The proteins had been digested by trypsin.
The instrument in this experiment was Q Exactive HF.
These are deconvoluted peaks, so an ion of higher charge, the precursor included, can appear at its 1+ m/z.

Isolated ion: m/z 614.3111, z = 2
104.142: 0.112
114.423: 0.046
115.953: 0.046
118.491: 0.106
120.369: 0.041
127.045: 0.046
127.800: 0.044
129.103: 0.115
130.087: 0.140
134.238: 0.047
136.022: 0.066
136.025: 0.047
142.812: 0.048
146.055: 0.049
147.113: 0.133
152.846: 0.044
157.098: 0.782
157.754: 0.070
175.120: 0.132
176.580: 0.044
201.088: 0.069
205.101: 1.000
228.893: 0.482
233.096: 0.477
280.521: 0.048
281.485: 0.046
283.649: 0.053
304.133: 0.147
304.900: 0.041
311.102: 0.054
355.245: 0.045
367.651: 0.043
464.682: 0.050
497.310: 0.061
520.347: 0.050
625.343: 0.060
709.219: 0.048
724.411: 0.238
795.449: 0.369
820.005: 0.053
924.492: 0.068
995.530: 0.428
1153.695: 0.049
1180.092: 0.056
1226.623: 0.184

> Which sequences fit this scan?
TMAEAVQNHVK
Confidence in the match: 0.99

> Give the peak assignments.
{"a(2)": 205.10, "b(2)": 233.10, "y(9)": 995.53, "y(7)": 795.45, "y(6)": 724.41, "b(3)": 304.13, "y(1)-NH3": 130.09, "y(1)": 147.11, "y(1)-H2O": 129.10, "internal-AE": 201.09, "y(8)": 924.49, "y(5)": 625.34}

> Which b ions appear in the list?
b2 and b3.